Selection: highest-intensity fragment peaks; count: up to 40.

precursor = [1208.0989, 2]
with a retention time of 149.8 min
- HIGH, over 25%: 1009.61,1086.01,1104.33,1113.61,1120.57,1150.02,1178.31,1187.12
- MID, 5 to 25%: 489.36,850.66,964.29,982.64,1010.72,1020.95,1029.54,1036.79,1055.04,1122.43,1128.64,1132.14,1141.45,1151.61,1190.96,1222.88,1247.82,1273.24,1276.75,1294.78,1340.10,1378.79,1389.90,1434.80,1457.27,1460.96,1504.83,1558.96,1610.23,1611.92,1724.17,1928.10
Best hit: (carb)-FNAIGSGFSGGLAALC(cam)RNYGLQV
P(correct): 40%
Measured neutral mass: 2414.183 Da
Marked peaks:
mz,ion
1086.01,b21 2+
1104.33,y22-H2O 2+ or y9-H2O
1150.02,b22 2+
1009.61,y8
1010.72,y8 iso1
1151.61,b12
489.36,b4
1378.79,a15
1122.43,y9
964.29,y19 2+ or b10-NH3
1276.75,b14-NH3
1222.88,b13
1247.82,y11-NH3
1389.90,b15-NH3
1434.80,y13

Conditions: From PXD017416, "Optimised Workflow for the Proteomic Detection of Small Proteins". This one is from Bacillus subtilis subsp. subtilis str. 168. The sample: strain: 168 trp+; material: cells; extract: Lys-C digest; method: LTQ Orbitrap Elite, CID. Fragmentation: CID. Fragment tolerance: 0.5 m/z.